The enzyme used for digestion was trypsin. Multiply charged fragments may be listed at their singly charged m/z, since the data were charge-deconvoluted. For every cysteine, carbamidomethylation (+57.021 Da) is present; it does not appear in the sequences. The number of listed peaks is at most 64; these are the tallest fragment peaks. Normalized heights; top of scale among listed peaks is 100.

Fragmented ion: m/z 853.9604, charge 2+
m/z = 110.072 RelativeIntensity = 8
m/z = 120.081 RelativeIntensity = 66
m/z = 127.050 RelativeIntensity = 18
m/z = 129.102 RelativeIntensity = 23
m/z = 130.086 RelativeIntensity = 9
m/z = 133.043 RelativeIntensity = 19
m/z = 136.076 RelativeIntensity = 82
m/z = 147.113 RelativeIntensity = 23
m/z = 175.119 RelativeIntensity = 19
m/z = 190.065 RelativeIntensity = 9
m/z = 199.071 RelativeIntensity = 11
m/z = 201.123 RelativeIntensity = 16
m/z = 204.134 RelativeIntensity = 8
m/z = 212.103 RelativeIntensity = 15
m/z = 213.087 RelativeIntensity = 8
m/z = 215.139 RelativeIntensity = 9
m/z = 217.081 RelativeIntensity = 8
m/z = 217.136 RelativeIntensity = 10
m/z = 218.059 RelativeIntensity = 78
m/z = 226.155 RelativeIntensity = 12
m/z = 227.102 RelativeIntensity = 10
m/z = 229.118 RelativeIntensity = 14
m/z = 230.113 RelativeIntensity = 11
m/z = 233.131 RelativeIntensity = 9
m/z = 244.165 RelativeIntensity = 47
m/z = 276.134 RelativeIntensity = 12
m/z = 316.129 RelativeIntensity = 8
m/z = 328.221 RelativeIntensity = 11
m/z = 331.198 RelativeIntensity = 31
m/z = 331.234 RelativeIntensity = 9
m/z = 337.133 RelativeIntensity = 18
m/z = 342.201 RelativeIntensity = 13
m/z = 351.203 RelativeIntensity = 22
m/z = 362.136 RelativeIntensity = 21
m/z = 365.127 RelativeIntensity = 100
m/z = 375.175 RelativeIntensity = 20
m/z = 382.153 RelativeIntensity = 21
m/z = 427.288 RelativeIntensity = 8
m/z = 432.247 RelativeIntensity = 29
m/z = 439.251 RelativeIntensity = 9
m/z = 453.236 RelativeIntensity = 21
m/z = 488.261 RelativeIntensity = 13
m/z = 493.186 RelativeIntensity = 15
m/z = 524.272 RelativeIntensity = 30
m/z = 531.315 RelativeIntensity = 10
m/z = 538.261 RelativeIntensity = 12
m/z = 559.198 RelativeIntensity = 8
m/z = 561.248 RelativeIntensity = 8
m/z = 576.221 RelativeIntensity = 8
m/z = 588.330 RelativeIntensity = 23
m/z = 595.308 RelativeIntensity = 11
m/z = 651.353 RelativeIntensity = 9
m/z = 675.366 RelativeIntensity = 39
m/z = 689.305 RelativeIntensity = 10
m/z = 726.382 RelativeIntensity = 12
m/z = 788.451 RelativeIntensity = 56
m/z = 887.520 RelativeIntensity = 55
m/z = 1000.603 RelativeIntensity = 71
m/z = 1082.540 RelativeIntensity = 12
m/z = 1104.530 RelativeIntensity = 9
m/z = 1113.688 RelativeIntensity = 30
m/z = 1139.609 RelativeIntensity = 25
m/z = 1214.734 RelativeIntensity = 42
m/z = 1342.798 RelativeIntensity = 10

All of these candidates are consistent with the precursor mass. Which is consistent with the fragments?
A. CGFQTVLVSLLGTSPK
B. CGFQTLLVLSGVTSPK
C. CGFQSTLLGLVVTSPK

The answer is CGFQTLLVLSGVTSPK, option B.

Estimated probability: 99%
Annotation:
120.081  Imm-F
129.102  y1-H2O+
130.086  y1-NH3+
133.043  a1+
147.113  y1+
190.065  a2+
201.123  internal LS
212.103  internal QT-H2O
215.139  internal TL
218.059  b2+
226.155  y2-H2O+
230.113  internal QT
244.165  y2+
276.134  internal FQ
328.221  internal TLL
331.198  y3+
337.133  a3+
365.127  b3+
432.247  y4+
493.186  b4+
531.315  y5+
576.221  b5-H2O+
588.330  y6+
675.366  y7+
689.305  b6-H2O+
788.451  y8+
887.520  y9+
1000.603  y10+
1113.688  y11+
1214.734  y12+
1342.798  y13+